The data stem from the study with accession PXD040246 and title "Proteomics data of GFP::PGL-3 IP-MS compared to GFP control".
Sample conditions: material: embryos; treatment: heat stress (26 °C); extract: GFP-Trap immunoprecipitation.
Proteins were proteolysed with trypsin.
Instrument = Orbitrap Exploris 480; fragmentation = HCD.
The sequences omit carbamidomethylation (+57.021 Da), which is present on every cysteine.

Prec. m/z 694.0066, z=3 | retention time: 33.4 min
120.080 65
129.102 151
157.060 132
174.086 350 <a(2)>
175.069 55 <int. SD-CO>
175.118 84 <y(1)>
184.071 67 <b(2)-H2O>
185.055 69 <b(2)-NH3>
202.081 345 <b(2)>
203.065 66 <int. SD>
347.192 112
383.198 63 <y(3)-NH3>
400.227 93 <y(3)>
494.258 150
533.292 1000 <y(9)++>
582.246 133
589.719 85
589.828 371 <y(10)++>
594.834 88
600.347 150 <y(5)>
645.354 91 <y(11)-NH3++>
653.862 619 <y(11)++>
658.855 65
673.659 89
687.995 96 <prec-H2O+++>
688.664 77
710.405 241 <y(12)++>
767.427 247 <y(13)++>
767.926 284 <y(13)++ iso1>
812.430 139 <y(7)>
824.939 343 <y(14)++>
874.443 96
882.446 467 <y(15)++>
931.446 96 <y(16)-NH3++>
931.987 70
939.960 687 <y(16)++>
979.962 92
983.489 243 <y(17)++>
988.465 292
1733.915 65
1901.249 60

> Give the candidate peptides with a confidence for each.
1. NSDDDNLQIPRPDTVPQR (secure, 99%)